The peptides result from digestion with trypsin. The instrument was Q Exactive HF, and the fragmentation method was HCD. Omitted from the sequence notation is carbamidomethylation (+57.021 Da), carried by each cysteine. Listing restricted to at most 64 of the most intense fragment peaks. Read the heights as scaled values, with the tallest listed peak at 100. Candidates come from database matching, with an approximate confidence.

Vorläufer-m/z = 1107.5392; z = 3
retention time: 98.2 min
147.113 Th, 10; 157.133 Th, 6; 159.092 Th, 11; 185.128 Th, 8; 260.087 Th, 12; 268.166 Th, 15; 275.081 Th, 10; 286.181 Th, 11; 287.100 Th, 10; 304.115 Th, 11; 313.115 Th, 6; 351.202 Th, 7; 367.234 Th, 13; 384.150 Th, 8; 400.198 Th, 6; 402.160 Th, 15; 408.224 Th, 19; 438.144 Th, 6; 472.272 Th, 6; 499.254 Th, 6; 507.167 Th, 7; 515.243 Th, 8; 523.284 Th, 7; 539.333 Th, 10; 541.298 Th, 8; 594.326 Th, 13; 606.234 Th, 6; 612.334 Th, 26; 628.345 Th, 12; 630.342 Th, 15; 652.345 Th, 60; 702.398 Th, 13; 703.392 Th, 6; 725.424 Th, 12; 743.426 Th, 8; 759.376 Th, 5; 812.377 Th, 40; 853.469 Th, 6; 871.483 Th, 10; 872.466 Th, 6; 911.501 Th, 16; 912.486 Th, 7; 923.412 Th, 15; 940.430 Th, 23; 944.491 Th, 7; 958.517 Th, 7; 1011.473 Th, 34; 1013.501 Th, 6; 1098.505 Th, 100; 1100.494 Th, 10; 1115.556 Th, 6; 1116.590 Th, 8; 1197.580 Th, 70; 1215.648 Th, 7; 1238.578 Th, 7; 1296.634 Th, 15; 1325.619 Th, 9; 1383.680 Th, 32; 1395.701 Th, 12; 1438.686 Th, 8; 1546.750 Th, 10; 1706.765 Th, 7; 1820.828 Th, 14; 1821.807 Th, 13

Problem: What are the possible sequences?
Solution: AITVSSALQSGTVWVNCYSVVSAQCPFGGFK
Probability correct: 99%

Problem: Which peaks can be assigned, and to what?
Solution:
y1 147.113
y3 351.202
y4 408.224
y6 652.345
y7 812.377
y8 940.430
y9 1011.473
y10 1098.505
y11 1197.580
y12 1296.634
y13 1383.680
y14 1546.750
y15 1706.765
y16 1820.828
b2 185.128
b3 286.181
b5 472.272
b7 630.342
b8 743.426
b9 871.483
b10 958.517
b12 1116.590
b13 1215.648
y8-NH3 923.412
b3-H2O 268.166
b4-H2O 367.234
b6-H2O 541.298
b7-H2O 612.334
b8-H2O 725.424
b9-H2O 853.469
a2 157.133
internal-NC 275.081
internal-WVN 400.198
internal-NCY 438.144
imm(W) 159.092

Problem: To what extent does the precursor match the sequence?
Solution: The calculated m/z comes out at 1107.5408, for an error of -1.4 ppm.